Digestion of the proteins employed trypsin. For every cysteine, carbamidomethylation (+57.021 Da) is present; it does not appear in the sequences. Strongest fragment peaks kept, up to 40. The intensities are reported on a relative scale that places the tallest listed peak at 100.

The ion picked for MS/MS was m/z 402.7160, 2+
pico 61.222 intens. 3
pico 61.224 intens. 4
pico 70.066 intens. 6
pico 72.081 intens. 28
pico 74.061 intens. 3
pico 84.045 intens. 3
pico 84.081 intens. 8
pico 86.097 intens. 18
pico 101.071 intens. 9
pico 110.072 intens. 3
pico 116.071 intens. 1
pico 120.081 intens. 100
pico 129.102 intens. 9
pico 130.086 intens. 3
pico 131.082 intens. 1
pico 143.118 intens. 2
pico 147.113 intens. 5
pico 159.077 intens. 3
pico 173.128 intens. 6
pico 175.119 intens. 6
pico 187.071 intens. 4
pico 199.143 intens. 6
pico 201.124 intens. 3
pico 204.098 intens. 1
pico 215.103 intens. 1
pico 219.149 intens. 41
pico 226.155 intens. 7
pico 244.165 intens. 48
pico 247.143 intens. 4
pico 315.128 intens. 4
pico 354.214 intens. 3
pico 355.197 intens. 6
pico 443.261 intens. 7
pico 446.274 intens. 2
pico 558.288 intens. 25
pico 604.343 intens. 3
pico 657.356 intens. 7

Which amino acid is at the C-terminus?
Lysine, i.e. K.

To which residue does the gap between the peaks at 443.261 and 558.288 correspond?
A residue mass of 115.027, that of aspartate (D), matches the observed gap of 115.027.

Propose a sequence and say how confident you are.
FVDAQPK (confidence 0.99)

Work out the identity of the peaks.
* 70.066 = imm(P)
* 72.081 = imm(V)
* 84.045 = imm(Q-NH3)
* 84.081 = imm(K-NH3)
* 101.071 = imm(Q)
* 120.081 = imm(F)
* 129.102 = y1-H2O
* 130.086 = y1-NH3
* 147.113 = y1
* 159.077 = int DA-CO
* 187.071 = int DA
* 215.103 = int VD
* 219.149 = a2
* 226.155 = y2-H2O
* 244.165 = y2
* 247.143 = b2
* 315.128 = int DAQ
* 354.214 = y3-H2O
* 355.197 = y3-NH3
* 443.261 = y4
* 558.288 = y5
* 657.356 = y6

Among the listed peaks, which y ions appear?
y1, y2, y4, y5 and y6.